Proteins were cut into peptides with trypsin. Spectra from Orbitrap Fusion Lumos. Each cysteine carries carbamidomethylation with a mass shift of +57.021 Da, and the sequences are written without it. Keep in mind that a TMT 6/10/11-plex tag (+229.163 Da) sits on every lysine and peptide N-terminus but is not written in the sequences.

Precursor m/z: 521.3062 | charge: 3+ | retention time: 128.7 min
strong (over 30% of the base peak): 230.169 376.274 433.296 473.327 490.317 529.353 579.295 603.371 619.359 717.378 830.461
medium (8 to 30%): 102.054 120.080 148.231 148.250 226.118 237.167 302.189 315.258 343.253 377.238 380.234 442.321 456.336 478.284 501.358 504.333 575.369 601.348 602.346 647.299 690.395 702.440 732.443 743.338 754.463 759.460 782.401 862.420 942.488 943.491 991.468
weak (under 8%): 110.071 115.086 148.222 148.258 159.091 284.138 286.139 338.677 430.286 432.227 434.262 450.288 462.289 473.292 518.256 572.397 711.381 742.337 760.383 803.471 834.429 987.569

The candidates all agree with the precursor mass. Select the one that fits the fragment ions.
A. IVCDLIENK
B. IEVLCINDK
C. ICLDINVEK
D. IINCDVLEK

Answer: A

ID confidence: near certain, 99%
Identified fragments: {"E immonium": 102.05, "whole tag": 230.17, "a1+": 315.26, "b1+": 343.25, "y1+": 376.27, "b2+": 442.32, "y2-NH3+": 473.29, "y2+": 490.32, "y3-H2O+": 601.35, "b3+": 602.35, "y3+": 619.36, "b4+": 717.38, "y4+": 732.44, "b5+": 830.46}
Likely also present: DSFPWEVPK [z=3] - b2+ 432.23, y2+ 473.33, y3+ 572.40, b3+ 579.30, b5+ 862.42, b6+ 991.47